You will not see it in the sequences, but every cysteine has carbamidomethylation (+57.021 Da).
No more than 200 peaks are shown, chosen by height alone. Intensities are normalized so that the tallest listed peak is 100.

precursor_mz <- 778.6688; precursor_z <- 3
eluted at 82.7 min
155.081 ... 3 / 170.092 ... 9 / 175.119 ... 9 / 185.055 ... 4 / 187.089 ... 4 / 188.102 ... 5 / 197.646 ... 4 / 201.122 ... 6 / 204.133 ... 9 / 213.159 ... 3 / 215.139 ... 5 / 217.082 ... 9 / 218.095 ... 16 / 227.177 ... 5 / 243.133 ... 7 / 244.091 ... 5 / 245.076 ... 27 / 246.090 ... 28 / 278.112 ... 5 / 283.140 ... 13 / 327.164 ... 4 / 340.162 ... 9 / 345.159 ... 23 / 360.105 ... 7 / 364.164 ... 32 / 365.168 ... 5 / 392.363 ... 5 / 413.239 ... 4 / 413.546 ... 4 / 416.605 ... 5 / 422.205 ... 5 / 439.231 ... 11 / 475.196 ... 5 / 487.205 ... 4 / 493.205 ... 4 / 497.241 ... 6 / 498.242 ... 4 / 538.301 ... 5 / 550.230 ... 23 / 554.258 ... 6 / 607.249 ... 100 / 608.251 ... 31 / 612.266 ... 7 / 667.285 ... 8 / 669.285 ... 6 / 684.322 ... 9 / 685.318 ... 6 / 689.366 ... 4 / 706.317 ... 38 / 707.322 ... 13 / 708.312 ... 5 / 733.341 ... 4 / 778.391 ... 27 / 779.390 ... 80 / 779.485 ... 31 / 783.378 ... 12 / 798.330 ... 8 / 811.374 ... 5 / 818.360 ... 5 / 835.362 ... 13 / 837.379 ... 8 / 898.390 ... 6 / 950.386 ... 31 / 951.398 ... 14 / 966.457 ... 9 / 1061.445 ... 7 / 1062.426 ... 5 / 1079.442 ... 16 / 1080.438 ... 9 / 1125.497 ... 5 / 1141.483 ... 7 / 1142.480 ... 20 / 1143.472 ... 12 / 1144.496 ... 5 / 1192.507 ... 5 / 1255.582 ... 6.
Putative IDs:
#1 NMVGPGQVDDELEDEVGGECGK, probability 99%
Modifications: only the fixed ones
Theoretical neutral mass: 2332.9788 Da
Explained intensity: 59%
Cleavages seen: 15 of 21
Observed mass: 2332.985 Da
Order not fixed by the main ion series: N1-M2, G4-Q7, D10-E11, G21-K22
Peaks accounted for: 155.081 internal-GP; 204.133 y2; 215.139 internal-EL-CO; 217.082 internal-DE-CO; 218.095 a2; 243.133 internal-EL; 244.091 internal-GGE; 245.076 internal-DE; 246.090 b2; 283.140 internal-PGQ; 340.162 internal-GPGQ; 345.159 b3; 360.105 internal-DDE; 364.164 y3; 365.168 y3 13C; 475.196 y4-H2O; 487.205 internal-DELE; 493.205 y4; 550.230 y5; 607.249 y6; 608.251 y6 13C; 667.285 b7-NH3; 684.322 b7; 706.317 y7; 707.322 y7 13C; 783.378 b8; 835.362 y8; 898.390 b9; 950.386 y9; 1079.442 y10; 1080.438 y10 13C; 1142.480 b11; 1192.507 y11; 1255.582 b12

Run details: The sample was prepared from Arabidopsis thaliana. For digestion, trypsin was used.